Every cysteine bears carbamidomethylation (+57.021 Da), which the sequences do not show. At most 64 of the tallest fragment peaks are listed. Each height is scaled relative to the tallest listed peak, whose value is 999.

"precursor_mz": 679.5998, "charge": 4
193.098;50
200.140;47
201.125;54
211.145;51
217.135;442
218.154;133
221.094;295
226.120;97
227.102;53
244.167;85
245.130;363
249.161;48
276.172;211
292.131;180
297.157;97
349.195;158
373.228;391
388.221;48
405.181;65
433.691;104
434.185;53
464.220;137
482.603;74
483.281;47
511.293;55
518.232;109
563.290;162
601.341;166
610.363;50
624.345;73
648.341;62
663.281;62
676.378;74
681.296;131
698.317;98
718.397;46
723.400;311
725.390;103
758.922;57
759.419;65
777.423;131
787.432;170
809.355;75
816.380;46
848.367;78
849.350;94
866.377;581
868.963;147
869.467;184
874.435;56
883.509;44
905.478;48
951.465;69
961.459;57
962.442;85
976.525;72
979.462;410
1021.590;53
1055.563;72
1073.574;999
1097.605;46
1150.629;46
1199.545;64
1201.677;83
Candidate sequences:
1. KMEEYQGLYGAPFKPAQTLVDMAK (confidence 0.99)
Modifications: none
Molecular formula: C123H191N29O36S2
Share of listed intensity explained: 88%
Backbone bonds with an ion: 18 of 23
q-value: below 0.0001
Source protein: Trifunctional enzyme subunit alpha, mitochondrial (692820, Q2F686)
Measured neutral mass: 2714.370 Da
Residues whose order the peaks leave open: K1-E4, P12-F13, A23-K24
Labelled peaks:
int YG-28	193.098
y2-18	200.140
y2-17	201.125
int PF-28	217.135
y2	218.154
int YG	221.094
int GAP	226.120
int PF	245.130
int FK	276.172
int YQ	292.131
int PAQ	297.157
y3	349.195
int PFK	373.228
b6^2	405.181
b7^2	433.691
y4	464.220
y13^3	482.603
int PAQTL	511.293
b4	518.232
y5	563.290
y11^2	601.341
int PAQTLV	610.363
b5-18	663.281
y6	676.378
b5	681.296
y13^2	723.400
y14^2	758.922
y7-18	759.419
y7	777.423
y15^2	787.432
b6	809.355
b7-18	848.367
b7-17	849.350
b7	866.377
y16^2	868.963
y16^2 isotope	869.467
y8	905.478
a8	951.465
b8-18	961.459
b8-17	962.442
y9	976.525
b8	979.462
y10-18	1055.563
y10	1073.574
b10	1199.545
y11	1201.677

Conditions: Derived from Bombyx mori. Sample details: material: whole animal; time: egg, freshly laid (white); stage: egg. The proteins had been digested by trypsin. Instrument = Orbitrap Exploris 480; fragmentation = HCD.